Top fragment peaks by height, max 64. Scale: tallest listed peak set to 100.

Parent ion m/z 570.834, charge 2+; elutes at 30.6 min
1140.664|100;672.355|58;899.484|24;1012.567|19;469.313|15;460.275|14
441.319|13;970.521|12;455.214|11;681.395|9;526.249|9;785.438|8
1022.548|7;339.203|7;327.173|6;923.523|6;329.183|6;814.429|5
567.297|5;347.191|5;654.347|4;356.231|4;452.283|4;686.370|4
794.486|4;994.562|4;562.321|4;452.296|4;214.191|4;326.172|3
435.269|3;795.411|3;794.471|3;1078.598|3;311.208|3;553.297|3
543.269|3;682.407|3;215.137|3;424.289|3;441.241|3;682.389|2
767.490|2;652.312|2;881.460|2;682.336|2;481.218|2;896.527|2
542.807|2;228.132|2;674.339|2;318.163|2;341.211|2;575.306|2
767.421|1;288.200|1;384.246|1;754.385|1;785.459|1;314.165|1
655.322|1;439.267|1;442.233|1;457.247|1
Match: KINIPDIEAK (confidence 99%)
Calculated monoisotopic mass: 1139.6550 Da | Intensity explained: 76% | Bonds covered: 9 of 9 | Source protein: DNA polymerase I (polA, A0A0H3CCK5) | Location: 853-862 | Measured neutral mass: 1139.653 Da | Order taken from the database: none
Peaks accounted for: 347.191 is y3+ +EAK, 460.275 is y4+ +I, 575.306 is y5+ +D, 672.355 is y6+ +P, 785.438 is y7+ +I, 899.484 is y8+ +N, 1012.567 is y9+ +I, 356.231 is b3+ +KIN, 469.313 is b4+ +I, 681.395 is b6+ +PD, 794.471 is b7+ +I, 923.523 is b8+ +E, 994.562 is b9+ +A, 329.183 is y3-H2O+, 654.347 is y6-H2O+, 655.322 is y6-NH3+, 767.421 is y7-H2O+, 881.460 is y8-H2O+, 441.241 is y8-H2O++, 339.203 is b3-NH3+, 452.283 is b4-NH3+, 214.191 is a2+, 441.319 is a4+, 562.321 is parent-NH3++, 1140.664 is parent+, 228.132 is internal IN, 326.172 is internal IPD, 455.214 is internal PDIE, 526.249 is internal PDIEA

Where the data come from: Sample from Caulobacter vibrioides NA1000. Sample details: strain: NA1000; material: whole cells. The digest was prepared with trypsin. Instrument = timsTOF Pro.